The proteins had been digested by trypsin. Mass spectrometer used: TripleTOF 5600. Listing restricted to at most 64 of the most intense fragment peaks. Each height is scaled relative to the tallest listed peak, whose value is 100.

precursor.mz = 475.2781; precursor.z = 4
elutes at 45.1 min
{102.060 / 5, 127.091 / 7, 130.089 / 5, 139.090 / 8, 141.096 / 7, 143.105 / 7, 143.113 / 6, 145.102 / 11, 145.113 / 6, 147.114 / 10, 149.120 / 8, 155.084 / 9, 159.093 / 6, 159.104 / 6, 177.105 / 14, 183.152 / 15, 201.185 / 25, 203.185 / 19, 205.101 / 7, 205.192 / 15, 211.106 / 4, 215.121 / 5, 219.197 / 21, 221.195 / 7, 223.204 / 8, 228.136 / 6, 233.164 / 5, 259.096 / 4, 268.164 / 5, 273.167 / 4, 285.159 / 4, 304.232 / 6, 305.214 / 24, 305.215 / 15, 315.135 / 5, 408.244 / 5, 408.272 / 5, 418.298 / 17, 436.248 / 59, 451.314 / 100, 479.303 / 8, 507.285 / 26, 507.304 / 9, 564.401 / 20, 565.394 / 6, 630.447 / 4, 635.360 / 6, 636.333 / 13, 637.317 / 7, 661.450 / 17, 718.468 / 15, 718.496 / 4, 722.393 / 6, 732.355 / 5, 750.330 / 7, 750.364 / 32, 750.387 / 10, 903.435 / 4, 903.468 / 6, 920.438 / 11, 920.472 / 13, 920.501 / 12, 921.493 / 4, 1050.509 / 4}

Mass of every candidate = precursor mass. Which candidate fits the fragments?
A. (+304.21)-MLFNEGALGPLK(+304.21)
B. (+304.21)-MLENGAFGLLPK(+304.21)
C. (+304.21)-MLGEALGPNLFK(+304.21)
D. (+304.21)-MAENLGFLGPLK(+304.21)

Option D: (+304.21)-MAENLGFLGPLK(+304.21). Matches (b and y ions) = 5 for A, 4 for B, 2 for C and 9 for D.

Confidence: 99%
Labelled peaks:
internal-LGP: 268.164
b1: 436.248
y1: 451.314
b2: 507.285
y2: 564.401
b3: 636.333
y3: 661.450
y4: 718.468
b4-H2O: 732.355
b4: 750.364
b6-NH3: 903.435
b6: 920.472
b7-NH3: 1050.509